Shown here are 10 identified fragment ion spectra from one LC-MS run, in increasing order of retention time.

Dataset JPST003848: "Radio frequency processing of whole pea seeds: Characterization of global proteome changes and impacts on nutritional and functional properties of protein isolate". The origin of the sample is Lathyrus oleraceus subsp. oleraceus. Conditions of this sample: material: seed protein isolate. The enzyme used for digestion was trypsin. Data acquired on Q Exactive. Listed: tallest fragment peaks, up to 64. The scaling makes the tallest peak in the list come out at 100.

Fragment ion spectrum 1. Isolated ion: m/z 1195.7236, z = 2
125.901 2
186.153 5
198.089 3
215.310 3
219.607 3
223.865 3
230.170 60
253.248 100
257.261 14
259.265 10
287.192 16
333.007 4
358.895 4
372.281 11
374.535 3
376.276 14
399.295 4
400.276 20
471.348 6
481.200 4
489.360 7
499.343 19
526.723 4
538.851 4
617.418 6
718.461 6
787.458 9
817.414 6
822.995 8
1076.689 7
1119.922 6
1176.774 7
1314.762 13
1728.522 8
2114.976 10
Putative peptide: [TMT6plex]-GIVYGK[TMT6plex]PTNQGVTQLK[TMT6plex] [0.99]
Formula: C100[13C]12H187N24[15N]3O29
Ions assigned:
m/z 230.170: cleaved tag
m/z 287.192: b1+
m/z 372.281: a2+
m/z 376.276: y1+
m/z 400.276: b2+
m/z 471.348: a3+
m/z 489.360: y2+
m/z 499.343: b3+
m/z 617.418: y3+
m/z 718.461: y4+
m/z 787.458: b11++
m/z 1076.689: b6+
m/z 1314.762: y10+

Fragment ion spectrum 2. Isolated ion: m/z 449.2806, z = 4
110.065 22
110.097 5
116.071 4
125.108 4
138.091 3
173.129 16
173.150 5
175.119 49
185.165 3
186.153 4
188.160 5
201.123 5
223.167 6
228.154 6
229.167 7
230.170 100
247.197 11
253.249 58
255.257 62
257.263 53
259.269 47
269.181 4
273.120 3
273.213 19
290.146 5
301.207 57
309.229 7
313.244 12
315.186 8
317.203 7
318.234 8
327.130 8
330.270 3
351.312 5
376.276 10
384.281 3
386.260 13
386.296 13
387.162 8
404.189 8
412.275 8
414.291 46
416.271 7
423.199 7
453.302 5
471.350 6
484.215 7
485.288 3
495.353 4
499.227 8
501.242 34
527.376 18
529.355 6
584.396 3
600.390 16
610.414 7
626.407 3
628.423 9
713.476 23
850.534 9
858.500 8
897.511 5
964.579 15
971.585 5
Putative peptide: [TMT6plex]-SVIALHNLINNK[TMT6plex] [0.90]
Formula: C75[13C]8H142N20[15N]2O21
Ions assigned:
m/z 230.170: cleaved tag
m/z 317.203: b1+
m/z 376.276: y1+
m/z 416.271: b2+
m/z 529.355: b3+
m/z 600.390: b4+
m/z 713.476: b5+
m/z 850.534: b6+
m/z 964.579: b7+

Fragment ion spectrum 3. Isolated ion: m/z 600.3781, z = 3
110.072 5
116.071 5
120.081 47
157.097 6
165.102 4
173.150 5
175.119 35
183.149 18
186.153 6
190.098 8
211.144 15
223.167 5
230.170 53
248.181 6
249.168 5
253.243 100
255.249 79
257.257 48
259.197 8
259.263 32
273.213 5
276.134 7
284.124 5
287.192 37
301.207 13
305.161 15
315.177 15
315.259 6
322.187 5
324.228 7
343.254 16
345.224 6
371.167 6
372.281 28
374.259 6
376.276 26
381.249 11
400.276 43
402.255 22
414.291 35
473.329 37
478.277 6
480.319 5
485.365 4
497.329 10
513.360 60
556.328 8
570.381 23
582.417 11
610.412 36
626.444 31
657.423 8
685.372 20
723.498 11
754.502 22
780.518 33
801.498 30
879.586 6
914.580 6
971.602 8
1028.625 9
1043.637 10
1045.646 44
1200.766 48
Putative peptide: [TMT6plex]-IAVIQFQISPPK[TMT6plex] [0.99]
Formula: C80[13C]8H145N17[15N]2O20
Ions assigned:
m/z 120.081: immonium F
m/z 230.170: cleaved tag
m/z 315.259: a1+
m/z 343.254: b1+
m/z 376.276: y1+
m/z 414.291: b2+
m/z 473.329: y2+
m/z 485.365: a3+
m/z 513.360: b3+
m/z 570.381: y3+
m/z 626.444: b4+
m/z 754.502: b5+
Apparently also in the isolation window: [TMT6plex]-GLPILGVFR (2+, m/z 600.89): y1+ 175.119, y2+ 322.187, b2+ 400.276, y4+ 478.277, b3+ 497.329, b4+ 610.412, b5+ 723.498, b6+ 780.518, y7+ 801.498, b7+ 879.586, y8+ 914.580

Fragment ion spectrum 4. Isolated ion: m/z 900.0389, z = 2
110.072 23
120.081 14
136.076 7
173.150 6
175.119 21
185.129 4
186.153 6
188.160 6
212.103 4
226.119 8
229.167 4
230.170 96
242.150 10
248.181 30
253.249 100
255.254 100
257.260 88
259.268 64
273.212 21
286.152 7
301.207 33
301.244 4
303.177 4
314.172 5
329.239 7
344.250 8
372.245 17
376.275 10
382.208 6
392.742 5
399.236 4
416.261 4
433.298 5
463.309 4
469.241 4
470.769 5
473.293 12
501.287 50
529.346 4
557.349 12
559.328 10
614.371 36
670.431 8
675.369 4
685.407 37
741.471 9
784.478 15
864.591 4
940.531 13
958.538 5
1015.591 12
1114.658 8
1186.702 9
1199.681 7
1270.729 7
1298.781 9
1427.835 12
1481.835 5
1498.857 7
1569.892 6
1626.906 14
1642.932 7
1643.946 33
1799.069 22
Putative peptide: [TMT6plex]-AAELAVSSLQALLQR [0.99]
Formula: C76[13C]4H140N21[15N]O24
Ions assigned:
m/z 175.119: y1+
m/z 230.170: cleaved tag
m/z 273.212: a1+
m/z 286.152: y2-NH3+
m/z 301.207: b1+
m/z 303.177: y2+
m/z 314.172: AEL internal
m/z 344.250: a2+
m/z 372.245: b2+
m/z 399.236: y3-NH3+
m/z 416.261: y3+
m/z 473.293: a3+
m/z 501.287: b3+
m/z 529.346: y4+
m/z 614.371: b4+
m/z 685.407: b5+
m/z 784.478: b6+
m/z 940.531: b8-H2O+
m/z 958.538: b8+
m/z 1015.591: y9+
m/z 1114.658: y10+
m/z 1199.681: b10+
m/z 1270.729: b11+
m/z 1298.781: y12+
m/z 1427.835: y13+
m/z 1481.835: y14-NH3+
m/z 1498.857: y14+
m/z 1799.069: precursor+

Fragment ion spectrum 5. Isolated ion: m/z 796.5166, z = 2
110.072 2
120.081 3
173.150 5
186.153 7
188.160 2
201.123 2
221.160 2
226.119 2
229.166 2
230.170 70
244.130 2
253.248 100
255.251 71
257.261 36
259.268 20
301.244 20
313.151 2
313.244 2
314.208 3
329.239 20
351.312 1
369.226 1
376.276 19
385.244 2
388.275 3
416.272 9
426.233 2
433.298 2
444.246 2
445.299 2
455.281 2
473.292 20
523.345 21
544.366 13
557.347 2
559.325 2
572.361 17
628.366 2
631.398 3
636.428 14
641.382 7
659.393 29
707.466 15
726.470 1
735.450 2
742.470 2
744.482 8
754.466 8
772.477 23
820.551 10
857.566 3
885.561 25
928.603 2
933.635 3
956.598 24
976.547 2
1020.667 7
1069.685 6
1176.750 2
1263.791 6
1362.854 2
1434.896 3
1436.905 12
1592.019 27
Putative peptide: [TMT6plex]-VSGVSLLALFK[TMT6plex] [0.99]
Formula: C70[13C]8H132N14[15N]2O18
Ions assigned:
m/z 120.081: immonium F
m/z 201.123: SL internal
m/z 226.119: SGV-H2O internal
m/z 230.170: cleaved tag
m/z 244.130: SGV internal
m/z 301.244: a1+
m/z 314.208: SLL internal
m/z 329.239: b1+
m/z 376.276: y1+
m/z 385.244: SLLA internal
m/z 388.275: a2+
m/z 416.272: b2+
m/z 445.299: a3+
m/z 455.281: b3-H2O+
m/z 473.292: b3+
m/z 523.345: y2+
m/z 544.366: a4+
m/z 572.361: b4+
m/z 631.398: a5+
m/z 636.428: y3+
m/z 641.382: b5-H2O+
m/z 659.393: b5+
m/z 707.466: y4+
m/z 744.482: a6+
m/z 754.466: b6-H2O+
m/z 772.477: b6+
m/z 820.551: y5+
m/z 857.566: a7+
m/z 885.561: b7+
m/z 928.603: a8+
m/z 933.635: y6+
m/z 956.598: b8+
m/z 1020.667: y7+
m/z 1069.685: b9+
m/z 1176.750: y9+
m/z 1263.791: y10+
m/z 1592.019: precursor+

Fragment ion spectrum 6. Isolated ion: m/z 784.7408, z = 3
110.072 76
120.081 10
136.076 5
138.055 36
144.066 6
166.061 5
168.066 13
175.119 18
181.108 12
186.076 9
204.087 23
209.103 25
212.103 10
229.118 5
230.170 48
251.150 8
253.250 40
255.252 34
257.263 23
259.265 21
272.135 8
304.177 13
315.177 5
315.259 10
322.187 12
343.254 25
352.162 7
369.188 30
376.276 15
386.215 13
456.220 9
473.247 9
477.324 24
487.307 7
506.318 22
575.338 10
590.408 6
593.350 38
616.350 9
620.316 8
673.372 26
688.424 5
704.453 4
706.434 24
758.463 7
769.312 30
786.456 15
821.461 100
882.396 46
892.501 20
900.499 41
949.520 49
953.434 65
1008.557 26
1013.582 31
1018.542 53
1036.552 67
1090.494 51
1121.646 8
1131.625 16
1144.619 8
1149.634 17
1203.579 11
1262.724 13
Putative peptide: [+229.1629]-LYSLDAGSIIHALC[+45.9877]FSPNR [0.90]
Ions assigned:
m/z 110.072: immonium H
m/z 120.081: immonium F
m/z 136.076: immonium Y
m/z 175.119: y1+
m/z 181.108: HA-CO internal
m/z 209.103: HA internal
m/z 212.103: PN internal
m/z 229.118: LD internal
m/z 230.170: cleaved tag
m/z 251.150: IH internal
m/z 272.135: y2-NH3+
m/z 315.259: a1+
m/z 322.187: IHA internal
m/z 343.254: b1+
m/z 369.188: y3-NH3+
m/z 386.215: y3+
m/z 456.220: y4-NH3+
m/z 473.247: y4+
m/z 506.318: b2+
m/z 575.338: b3-H2O+
m/z 593.350: b3+
m/z 620.316: y5+
m/z 688.424: b4-H2O+
m/z 706.434: b4+
m/z 769.312: y6+
m/z 821.461: b5+
m/z 882.396: y7+
m/z 892.501: b6+
m/z 949.520: b7+
m/z 953.434: y8+
m/z 1008.557: a8+
m/z 1018.542: b8-H2O+
m/z 1036.552: b8+
m/z 1090.494: y9+
m/z 1121.646: a9+
m/z 1131.625: b9-H2O+
m/z 1149.634: b9+
m/z 1203.579: y10+
m/z 1262.724: b10+

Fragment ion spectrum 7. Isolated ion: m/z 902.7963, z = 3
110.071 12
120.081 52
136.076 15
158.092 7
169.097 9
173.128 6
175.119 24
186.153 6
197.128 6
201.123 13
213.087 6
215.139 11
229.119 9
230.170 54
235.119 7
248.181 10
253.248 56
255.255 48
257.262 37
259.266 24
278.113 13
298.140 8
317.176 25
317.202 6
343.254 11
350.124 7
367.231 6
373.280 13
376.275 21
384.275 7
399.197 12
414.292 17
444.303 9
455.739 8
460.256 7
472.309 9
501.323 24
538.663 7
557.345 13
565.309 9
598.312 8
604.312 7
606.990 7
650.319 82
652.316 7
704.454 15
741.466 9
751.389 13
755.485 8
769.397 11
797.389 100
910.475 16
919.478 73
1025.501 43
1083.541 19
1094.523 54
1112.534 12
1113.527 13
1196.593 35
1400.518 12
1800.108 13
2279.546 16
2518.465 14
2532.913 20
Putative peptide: [+229.1629]-LASC[+45.9877]FLDSLATLNYPAWGYGLR [0.90]
Ions assigned:
m/z 120.081: immonium F
m/z 136.076: immonium Y
m/z 158.092: y1-NH3+
m/z 169.097: PA internal
m/z 173.128: SL-CO internal
m/z 175.119: y1+
m/z 197.128: TL-H2O internal
m/z 201.123: SL internal
m/z 215.139: TL internal
m/z 229.119: LD internal
m/z 230.170: cleaved tag
m/z 278.113: NY internal
m/z 343.254: b1+
m/z 414.292: b2+
m/z 501.323: b3+
m/z 565.309: y5+
m/z 650.319: b4+
m/z 751.389: y6+
m/z 769.397: a5+
m/z 797.389: b5+
m/z 910.475: b6+
m/z 919.478: y8+
m/z 1025.501: b7+
m/z 1094.523: b8-H2O+
m/z 1112.534: b8+
m/z 1196.593: y10+

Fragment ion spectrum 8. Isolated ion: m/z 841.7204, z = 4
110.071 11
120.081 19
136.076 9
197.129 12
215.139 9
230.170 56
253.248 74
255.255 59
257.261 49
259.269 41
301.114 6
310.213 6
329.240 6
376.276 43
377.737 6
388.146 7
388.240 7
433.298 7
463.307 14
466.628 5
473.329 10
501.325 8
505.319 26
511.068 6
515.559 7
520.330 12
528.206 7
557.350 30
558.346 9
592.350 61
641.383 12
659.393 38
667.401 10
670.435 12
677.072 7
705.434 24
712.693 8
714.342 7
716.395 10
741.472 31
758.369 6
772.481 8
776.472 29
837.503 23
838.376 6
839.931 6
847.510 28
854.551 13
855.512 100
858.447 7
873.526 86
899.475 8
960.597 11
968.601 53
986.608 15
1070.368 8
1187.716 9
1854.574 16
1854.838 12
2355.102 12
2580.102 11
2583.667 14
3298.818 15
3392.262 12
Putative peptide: [TMT6plex]-ASLGTLTIMASGTNDALTSVGNVLAALSEK[TMT6plex] [0.90]
Formula: C139[13C]8H253N35[15N]2O49S
Ions assigned:
m/z 197.129: TL-H2O internal
m/z 215.139: TL internal
m/z 230.170: cleaved tag
m/z 301.114: NDA internal
m/z 376.276: y1+
m/z 388.146: GTND internal
m/z 388.240: b2+
m/z 473.329: a3+
m/z 501.325: b3+
m/z 505.319: y2+
m/z 558.346: b4+
m/z 592.350: y3+
m/z 641.383: b5-H2O+
m/z 659.393: b5+
m/z 705.434: y4+
m/z 772.481: b6+
m/z 776.472: y5+
m/z 847.510: y6+
m/z 855.512: b7-H2O+
m/z 873.526: b7+
m/z 960.597: y7+
m/z 968.601: b8-H2O+
m/z 986.608: b8+

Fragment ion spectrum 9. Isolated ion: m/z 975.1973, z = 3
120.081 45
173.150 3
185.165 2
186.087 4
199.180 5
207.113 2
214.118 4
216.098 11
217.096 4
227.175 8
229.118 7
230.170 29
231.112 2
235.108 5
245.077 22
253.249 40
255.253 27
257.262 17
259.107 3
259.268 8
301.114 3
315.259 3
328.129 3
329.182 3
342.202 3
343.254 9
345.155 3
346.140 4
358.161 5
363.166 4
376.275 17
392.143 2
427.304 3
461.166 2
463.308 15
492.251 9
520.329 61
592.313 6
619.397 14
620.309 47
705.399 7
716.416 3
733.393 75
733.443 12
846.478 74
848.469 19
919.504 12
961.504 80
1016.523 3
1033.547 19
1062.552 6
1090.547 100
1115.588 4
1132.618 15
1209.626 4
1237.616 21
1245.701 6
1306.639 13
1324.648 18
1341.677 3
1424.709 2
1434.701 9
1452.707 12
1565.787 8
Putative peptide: [+229.1629]-LC[+45.9877]QLLDEFSQILIVNADNVGSK[+229.1629] [0.90]
Ions assigned:
m/z 120.081: immonium F
m/z 186.087: NA internal
m/z 199.180: LL-CO internal
m/z 207.113: FS-CO internal
m/z 214.118: VN internal
m/z 216.098: SQ internal
m/z 217.096: FS-H2O internal
m/z 227.175: LL internal
m/z 229.118: LD internal
m/z 230.170: cleaved tag
m/z 235.108: FS internal
m/z 245.077: DE internal
m/z 301.114: NAD internal
m/z 315.259: a1+
m/z 329.182: SQI internal
m/z 342.202: LLD internal
m/z 343.254: b1+
m/z 345.155: FSQ-H2O internal
m/z 358.161: LDE internal
m/z 363.166: FSQ internal
m/z 376.275: y1+
m/z 392.143: DEF internal
m/z 463.308: y2+
m/z 492.251: b2+
m/z 520.329: y3+
m/z 592.313: a3+
m/z 619.397: y4+
m/z 620.309: b3+
m/z 705.399: a4+
m/z 716.416: y5-NH3+
m/z 733.393: b4+
m/z 733.443: y5+
m/z 846.478: b5+
m/z 848.469: y6+
m/z 919.504: y7+
m/z 961.504: b6+
m/z 1016.523: y8-NH3+
m/z 1033.547: y8+
m/z 1062.552: a7+
m/z 1090.547: b7+
m/z 1115.588: y9-NH3+
m/z 1132.618: y9+
m/z 1209.626: a8+
m/z 1237.616: b8+
m/z 1245.701: y10+
m/z 1306.639: b9-H2O+
m/z 1324.648: b9+
m/z 1424.709: a10+
m/z 1434.701: b10-H2O+
m/z 1452.707: b10+
m/z 1565.787: b11+

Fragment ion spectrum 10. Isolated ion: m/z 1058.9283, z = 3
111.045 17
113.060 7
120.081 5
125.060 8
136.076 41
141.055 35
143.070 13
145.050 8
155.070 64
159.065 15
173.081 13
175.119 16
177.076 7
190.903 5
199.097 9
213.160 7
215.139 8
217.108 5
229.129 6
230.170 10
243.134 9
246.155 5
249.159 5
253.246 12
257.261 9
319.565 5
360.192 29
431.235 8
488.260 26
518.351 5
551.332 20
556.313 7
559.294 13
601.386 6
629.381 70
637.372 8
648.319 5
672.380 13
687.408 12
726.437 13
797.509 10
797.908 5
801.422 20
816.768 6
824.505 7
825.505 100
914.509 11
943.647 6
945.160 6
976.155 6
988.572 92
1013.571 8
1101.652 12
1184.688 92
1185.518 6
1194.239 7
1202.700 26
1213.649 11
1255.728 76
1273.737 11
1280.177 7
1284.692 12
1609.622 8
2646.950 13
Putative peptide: [TMT6plex]-LGTGAPVYLTAVLEYLAAEVLELAGNAAR [0.99]
Formula: C142[13C]4H237N34[15N]O43
Ions assigned:
m/z 136.076: immonium Y
m/z 175.119: y1+
m/z 213.160: VL internal
m/z 215.139: LT internal
m/z 229.129: y2-NH3+
m/z 230.170: cleaved tag
m/z 243.134: LE internal
m/z 246.155: y2+
m/z 360.192: PVY internal
m/z 431.235: y4+
m/z 488.260: y5+
m/z 559.294: y6+
m/z 601.386: a5+
m/z 629.381: b5+
m/z 672.380: y7+
m/z 726.437: b6+
m/z 797.509: a7+
m/z 801.422: y8+
m/z 825.505: b7+
m/z 914.509: y9+
m/z 988.572: b8+
m/z 1013.571: y10+
m/z 1101.652: b9+
m/z 1184.688: b10-H2O+
m/z 1202.700: b10+
m/z 1213.649: y12+
m/z 1255.728: b11-H2O+
m/z 1273.737: b11+
m/z 1284.692: y13+